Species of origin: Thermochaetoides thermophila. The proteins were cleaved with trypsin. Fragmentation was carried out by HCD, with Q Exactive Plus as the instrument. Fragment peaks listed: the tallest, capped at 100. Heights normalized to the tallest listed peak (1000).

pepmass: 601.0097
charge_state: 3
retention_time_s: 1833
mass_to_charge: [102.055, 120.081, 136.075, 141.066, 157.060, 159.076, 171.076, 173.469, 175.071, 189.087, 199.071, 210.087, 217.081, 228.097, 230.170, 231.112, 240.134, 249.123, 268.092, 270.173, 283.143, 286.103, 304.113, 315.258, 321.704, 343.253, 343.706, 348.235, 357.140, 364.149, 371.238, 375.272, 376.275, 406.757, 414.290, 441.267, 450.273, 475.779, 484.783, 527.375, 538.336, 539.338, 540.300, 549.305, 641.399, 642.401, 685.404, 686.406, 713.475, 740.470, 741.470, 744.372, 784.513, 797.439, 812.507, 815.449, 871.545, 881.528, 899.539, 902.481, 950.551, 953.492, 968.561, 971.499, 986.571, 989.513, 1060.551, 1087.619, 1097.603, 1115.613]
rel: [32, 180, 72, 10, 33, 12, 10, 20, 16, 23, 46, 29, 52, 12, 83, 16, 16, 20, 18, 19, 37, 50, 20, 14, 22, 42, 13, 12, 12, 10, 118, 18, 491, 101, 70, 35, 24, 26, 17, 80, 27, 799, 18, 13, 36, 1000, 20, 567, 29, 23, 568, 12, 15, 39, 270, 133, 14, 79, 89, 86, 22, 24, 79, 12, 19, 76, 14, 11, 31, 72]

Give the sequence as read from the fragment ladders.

The precursor's neutral mass is 1800.007 Da, given m/z 601.0097 and charge 3+.

y series read C-terminus first; origin at water plus a proton (19.018):
y1 376.275: +357.257 = K(+229.16)
y2 539.338: +163.063 = Y
y3 686.406: +147.068 = F
y4 815.449: +129.043 = E
y5 902.481: +87.032 = S
y6 989.513: +87.032 = S
y7 1060.551: +71.038 = A
Delta (MH+ - last y): 740.46 = a gap, left open

We read the b series from the N-terminus, starting from a proton (1.007):
b1 343.253: +342.246 = L/I with the terminal +229.16
b2 414.290: +71.037 = A
b3 527.375: +113.085 = L/I
b4 642.401: +115.026 = D
b5 741.470: +99.069 = V
b6 812.507: +71.037 = A
b7 899.539: +87.032 = S
b8 986.571: +87.032 = S
b9 1115.613: +129.042 = E
Taking water and the last b ion from MH+ leaves 667.39 = a gap, left open

Sequence matched: [TMT6plex]-IALDVASSEFYK[TMT6plex] (theoretical mass 1800.007 Da). The masses do not tell L from I, so that choice is not read from the ladders.

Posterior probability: 99%
Fragment assignments:
| m/z | ion |
|---|---|
| 102.055 | Imm-E |
| 120.081 | Imm-F |
| 136.075 | Imm-Y |
| 141.066 | int AS-18 |
| 157.060 | int SS-18 |
| 159.076 | int AS |
| 175.071 | int SS |
| 189.087 | int SE-28 |
| 199.071 | int SE-18 |
| 217.081 | int SE |
| 230.170 | intact tag |
| 270.173 | y2^2+ |
| 286.103 | int SSE-18 |
| 304.113 | int SSE |
| 315.258 | a1 |
| 343.253 | b1 |
| 343.706 | y3^2+ |
| 364.149 | int SEF |
| 376.275 | y1 |
| 414.290 | b2 |
| 527.375 | b3 |
| 539.338 | y2 |
| 642.401 | b4 |
| 686.406 | y3 |
| 713.475 | a5 |
| 741.470 | b5 |
| 784.513 | a6 |
| 797.439 | y4-18 |
| 812.507 | b6 |
| 815.449 | y4 |
| 871.545 | a7 |
| 881.528 | b7-18 |
| 899.539 | b7 |
| 902.481 | y5 |
| 968.561 | b8-18 |
| 971.499 | y6-18 |
| 986.571 | b8 |
| 989.513 | y6 |
| 1060.551 | y7 |
| 1087.619 | a9 |
| 1097.603 | b9-18 |
| 1115.613 | b9 |